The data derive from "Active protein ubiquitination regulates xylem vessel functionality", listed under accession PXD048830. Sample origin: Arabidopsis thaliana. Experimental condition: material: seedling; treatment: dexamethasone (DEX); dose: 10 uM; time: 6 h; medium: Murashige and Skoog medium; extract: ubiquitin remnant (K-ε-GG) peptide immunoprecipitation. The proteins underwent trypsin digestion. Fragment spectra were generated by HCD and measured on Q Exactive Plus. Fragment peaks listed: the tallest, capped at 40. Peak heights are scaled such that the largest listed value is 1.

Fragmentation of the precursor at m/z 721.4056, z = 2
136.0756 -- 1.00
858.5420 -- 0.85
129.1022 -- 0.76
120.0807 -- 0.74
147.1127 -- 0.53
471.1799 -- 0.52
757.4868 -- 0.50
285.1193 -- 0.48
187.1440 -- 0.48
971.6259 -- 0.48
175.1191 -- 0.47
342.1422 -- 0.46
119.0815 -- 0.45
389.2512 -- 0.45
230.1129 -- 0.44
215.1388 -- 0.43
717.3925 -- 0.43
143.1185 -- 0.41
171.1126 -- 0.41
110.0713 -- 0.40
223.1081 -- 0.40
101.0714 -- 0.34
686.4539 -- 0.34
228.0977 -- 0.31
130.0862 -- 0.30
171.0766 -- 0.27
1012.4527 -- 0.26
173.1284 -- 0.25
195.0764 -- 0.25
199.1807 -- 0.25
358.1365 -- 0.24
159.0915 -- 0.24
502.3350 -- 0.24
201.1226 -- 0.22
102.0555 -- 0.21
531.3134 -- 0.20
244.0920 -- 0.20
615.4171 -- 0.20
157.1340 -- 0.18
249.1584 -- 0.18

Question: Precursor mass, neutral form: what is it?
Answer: Applying (m/z − 1.00728) × 2 yields 1440.797 Da.

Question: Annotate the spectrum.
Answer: 147.1127: y1 +K | 389.2512: y2 +K[GG] | 502.3350: y3 +L | 615.4171: y4 +L | 686.4539: y5 +A | 757.4868: y6 +A | 858.5420: y7 +T | 971.6259: y8 +L | 171.0766: b2 +[Acetyl]-AG | 228.0977: b3 +G | 285.1193: b4 +G | 342.1422: b5 +G | 471.1799: b6 +E | 129.1022: y1-H2O | 130.0862: y1-NH3 | 244.0920: int(GGE) | 102.0555: E immonium

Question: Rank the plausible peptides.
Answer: [Acetyl]-AGGGGELTAALLK[GG]K, firm

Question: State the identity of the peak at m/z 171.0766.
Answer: The ion at m/z 171.0766 is b2, corresponding to the first 2 residues (AG), charge 1+.

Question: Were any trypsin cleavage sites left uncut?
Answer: Count: 0.